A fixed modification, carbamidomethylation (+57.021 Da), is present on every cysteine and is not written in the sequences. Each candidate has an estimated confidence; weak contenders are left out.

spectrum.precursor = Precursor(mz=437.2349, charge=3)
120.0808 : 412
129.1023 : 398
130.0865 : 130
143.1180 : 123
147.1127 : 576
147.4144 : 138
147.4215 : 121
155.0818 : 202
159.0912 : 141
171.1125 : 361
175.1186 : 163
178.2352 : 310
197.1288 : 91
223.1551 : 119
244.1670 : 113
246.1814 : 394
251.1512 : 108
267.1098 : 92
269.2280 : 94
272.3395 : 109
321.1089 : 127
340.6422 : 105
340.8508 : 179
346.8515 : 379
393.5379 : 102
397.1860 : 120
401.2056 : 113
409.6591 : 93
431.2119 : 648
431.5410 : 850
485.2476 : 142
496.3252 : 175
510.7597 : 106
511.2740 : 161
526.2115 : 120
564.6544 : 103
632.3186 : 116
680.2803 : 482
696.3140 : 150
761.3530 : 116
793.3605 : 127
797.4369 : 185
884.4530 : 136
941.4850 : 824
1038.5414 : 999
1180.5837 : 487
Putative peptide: LGTPGSWDHIVK
Reliability: 99%
Elemental formula: C60H92N16O17; Calculated monoisotopic mass: 1308.6826 Da; Error: +0.2 ppm; Matched intensity: 49%; Backbone bonds with an ion: 8 of 11; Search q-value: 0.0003; From protein: Aspartate aminotransferase (LOC113492937, A0A7E5VE02); Organism: Trichoplusia ni; Residues whose order the peaks leave open: L1-G2, W7-D8, H9-I10
What each peak is: {"y1-H2O": 129.1023, "y1-NH3": 130.0865, "a2": 143.1180, "y1": 147.1127, "imm W": 159.0912, "b2": 171.1125, "a3": 244.1670, "y2": 246.1814, "y9^3": 346.8515, "y4": 496.3252, "y9-H2O^2": 510.7597, "PGSWDH internal": 680.2803, "y6": 797.4369, "y7": 884.4530, "y8": 941.4850, "y9": 1038.5414}

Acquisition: The study covers Spodoptera frugiperda and Trichoplusia ni. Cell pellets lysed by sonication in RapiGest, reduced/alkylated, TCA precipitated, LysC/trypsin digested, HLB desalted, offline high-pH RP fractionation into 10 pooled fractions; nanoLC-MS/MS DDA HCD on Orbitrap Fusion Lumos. Experimental condition: strain: High Five; material: cells; extract: tryptic peptides, high pH reversed-phase prefractionated; method: MaxQuant Andromeda peak list, HCD FTMS. Peptides were produced with trypsin as the protease. Fragments with a clear isotope pattern were recalculated as singly charged ions.